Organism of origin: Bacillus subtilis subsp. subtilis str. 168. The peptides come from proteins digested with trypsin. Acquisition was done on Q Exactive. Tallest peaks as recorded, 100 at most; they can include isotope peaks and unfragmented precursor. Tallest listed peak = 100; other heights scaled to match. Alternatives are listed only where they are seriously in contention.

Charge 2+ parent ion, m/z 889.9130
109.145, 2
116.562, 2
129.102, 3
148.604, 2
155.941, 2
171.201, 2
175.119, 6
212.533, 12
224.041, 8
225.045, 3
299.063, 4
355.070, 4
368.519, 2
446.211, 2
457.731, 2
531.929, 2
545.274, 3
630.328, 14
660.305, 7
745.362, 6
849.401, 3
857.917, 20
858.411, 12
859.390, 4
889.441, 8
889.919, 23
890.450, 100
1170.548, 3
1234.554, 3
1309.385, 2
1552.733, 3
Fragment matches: 175.119 [y(1)]; 446.211 [b(4)]; 545.274 [b(5)]; 660.305 [b(6)]; 745.362 [y(7)]; 857.917 [prec-CH4SO++]; 858.411 [prec-CH4SO++ M+1]; 889.919 [prec++]; 1170.548 [y(11)-CH4SO]; 1234.554 [y(11)]
Putative IDs:
- KGEMVDM(+15.99)INNGNGEVR - 0.90
Chemical formula: C70H119N23O27S2 | Calculated monoisotopic mass: 1777.8087 Da | Backbone bonds with an ion: 5 of 15 | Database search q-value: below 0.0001 | Protein's organism: Bacillus subtilis | Neutral mass: 1777.811 Da | Order not fixed by the main ion series: K1-M4, M7-N9, N10-V15